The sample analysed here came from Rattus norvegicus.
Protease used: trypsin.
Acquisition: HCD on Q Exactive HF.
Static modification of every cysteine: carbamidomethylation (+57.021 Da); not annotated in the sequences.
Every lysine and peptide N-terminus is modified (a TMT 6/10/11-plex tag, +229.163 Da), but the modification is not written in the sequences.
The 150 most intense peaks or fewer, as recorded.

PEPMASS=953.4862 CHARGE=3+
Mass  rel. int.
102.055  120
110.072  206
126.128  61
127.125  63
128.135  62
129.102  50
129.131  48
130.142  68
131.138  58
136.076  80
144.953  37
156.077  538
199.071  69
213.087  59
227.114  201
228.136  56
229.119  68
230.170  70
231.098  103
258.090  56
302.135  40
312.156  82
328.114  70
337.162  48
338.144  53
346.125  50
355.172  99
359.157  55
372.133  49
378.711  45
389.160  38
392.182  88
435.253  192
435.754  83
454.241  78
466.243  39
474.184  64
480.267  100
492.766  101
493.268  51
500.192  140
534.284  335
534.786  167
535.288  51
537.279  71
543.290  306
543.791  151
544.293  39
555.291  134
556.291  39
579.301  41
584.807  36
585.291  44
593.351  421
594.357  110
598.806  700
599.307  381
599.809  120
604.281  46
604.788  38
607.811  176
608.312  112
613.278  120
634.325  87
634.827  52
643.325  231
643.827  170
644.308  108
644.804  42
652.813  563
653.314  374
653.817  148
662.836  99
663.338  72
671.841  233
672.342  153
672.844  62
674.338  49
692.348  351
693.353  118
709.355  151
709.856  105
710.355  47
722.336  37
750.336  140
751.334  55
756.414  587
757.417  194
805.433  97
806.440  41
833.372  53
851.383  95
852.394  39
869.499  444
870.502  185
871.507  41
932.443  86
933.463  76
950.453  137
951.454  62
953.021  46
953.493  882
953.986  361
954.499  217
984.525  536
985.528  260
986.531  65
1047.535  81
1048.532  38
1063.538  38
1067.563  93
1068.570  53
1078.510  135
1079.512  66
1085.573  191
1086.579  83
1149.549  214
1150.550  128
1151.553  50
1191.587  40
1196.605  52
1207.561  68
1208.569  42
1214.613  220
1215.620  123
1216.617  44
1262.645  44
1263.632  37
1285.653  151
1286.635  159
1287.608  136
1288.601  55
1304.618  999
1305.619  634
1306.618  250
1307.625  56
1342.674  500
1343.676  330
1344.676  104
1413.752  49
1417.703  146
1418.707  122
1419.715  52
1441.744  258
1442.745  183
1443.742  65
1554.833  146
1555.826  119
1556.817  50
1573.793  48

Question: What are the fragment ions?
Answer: y1 156.077, y2 227.114, y3 355.172, y4 454.241, y5 555.291, y6 692.348, y7 805.433, y9 1047.535, y10 1207.561, y10^2 604.281, y11 1304.618, y11^2 652.813, y12 1417.703, y12^2 709.355, y14 1573.793, b2 480.267, b3 593.351, b4 756.414, b5 869.499, b6 984.525, b7 1085.573, b8 1214.613, b9 1285.653, b10 1342.674, b11 1441.744, b12 1554.833, y3-H2O 337.162, y3-NH3 338.144, y5-H2O 537.279, y6-H2O 674.338, b7-H2O 1067.563, b8-H2O 1196.605, a11 1413.752, int TE-H2O 213.087, int VQ 228.136, int LD 229.119, int TE 231.098, int PC 258.090, int TEA 302.135, int DTE-H2O 328.114, int DTE 346.125, int TEAG 359.157, int PCN 372.133, int YLD 392.182, int HTVQ 466.243, int PCNQ 500.192, int PCNQI 613.278, int PCNQIH 750.336, imm E 102.055, imm H 110.072, imm Y 136.076, intact tag 230.170, tag reporter 126.128, tag reporter 127.125, tag reporter 128.135, tag reporter 129.131, tag reporter 130.142, tag reporter 131.138, y5+i 556.291, b3+i 594.357, y10^2+i 604.788, y11^2+i 653.314, y11^2+2i 653.817, y6+i 693.353, y12^2+i 709.856, y12^2+2i 710.355, int PCNQIH+i 751.334, b4+i 757.417, y7+i 806.440, b5+i 870.502, b5+2i 871.507, b6+i 985.528, b6+2i 986.531, y9+i 1048.532, b7-H2O+i 1068.570, b7+i 1086.579, y10+i 1208.569, b8+i 1215.620, b8+2i 1216.617, y11+i 1305.619, y11+2i 1306.618, y11+3i 1307.625, b10+i 1343.676, b10+2i 1344.676, y12+i 1418.707, y12+2i 1419.715, b11+i 1442.745, b11+2i 1443.742, b12+i 1555.826, b12+2i 1556.817

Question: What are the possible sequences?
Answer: SYIYLDTEAGVLPCNQIHTVQAH
Confidence: 99%

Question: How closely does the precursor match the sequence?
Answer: The calculated value is m/z 953.4830, and the resulting error is +3.4 ppm.

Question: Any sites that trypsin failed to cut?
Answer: There are none.

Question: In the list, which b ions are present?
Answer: b2, b3, b4, b5, b6, b7, b8, b9, b10, b11 and b12.

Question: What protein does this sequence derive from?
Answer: Alpha-1-inhibitor 3 (A1i3, P14046), residues 455 to 477; the same sequence is also encoded elsewhere (other genes: 3).